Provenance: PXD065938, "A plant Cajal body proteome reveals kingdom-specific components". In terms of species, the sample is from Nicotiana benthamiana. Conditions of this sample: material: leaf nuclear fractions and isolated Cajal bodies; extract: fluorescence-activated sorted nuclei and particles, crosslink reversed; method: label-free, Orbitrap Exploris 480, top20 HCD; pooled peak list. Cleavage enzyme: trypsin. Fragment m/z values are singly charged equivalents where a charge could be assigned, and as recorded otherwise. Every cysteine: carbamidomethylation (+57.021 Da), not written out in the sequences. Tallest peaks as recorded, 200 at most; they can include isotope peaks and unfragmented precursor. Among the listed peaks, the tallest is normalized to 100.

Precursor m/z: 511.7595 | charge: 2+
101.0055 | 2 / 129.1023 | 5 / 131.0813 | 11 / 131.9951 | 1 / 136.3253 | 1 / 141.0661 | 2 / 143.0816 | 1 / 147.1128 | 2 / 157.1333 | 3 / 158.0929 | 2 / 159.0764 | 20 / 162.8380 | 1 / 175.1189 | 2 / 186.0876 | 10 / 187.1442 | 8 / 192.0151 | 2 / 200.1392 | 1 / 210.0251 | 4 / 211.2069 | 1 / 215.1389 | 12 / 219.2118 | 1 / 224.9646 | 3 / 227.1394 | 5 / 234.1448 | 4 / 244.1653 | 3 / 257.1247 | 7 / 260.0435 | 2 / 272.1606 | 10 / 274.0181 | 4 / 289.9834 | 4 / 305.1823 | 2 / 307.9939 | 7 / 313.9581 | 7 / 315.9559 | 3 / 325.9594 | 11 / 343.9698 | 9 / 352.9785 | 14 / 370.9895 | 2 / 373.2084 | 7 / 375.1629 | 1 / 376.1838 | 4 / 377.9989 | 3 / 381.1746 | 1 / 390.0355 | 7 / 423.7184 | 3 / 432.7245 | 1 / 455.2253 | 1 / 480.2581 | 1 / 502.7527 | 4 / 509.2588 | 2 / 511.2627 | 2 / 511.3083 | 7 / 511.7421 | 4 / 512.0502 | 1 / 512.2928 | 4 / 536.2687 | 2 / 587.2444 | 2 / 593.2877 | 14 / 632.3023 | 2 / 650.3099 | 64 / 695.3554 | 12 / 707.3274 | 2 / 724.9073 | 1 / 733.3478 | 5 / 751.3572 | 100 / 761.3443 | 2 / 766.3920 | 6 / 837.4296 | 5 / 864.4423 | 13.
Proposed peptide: SAITGGGSSASK
Certainty: 99%
Modified residues: none; Precursor mass error: +0.4 ppm; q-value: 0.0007; Protein match: RNA-binding protein 8A-like (LOC104237955, A0A1U7XUA7)
Peak identities: 129.1023 -> y1-H2O+ | 131.0813 -> a2+ | 141.0661 -> b2-H2O+ | 147.1128 -> y1+ | 159.0764 -> b2+ | 187.1442 -> internal IT-CO | 215.1389 -> internal IT | 234.1448 -> y2+ | 244.1653 -> a3+ | 272.1606 -> b3+ | 305.1823 -> y3+ | 373.2084 -> b4+ | 376.1838 -> y9++ | 423.7184 -> y10-H2O++ | 432.7245 -> y10++ | 502.7527 -> precursor-H2O++ | 536.2687 -> y6+ | 593.2877 -> y7+ | 632.3023 -> y8-H2O+ | 650.3099 -> y8+ | 733.3478 -> y9-H2O+ | 751.3572 -> y9+ | 864.4423 -> y10+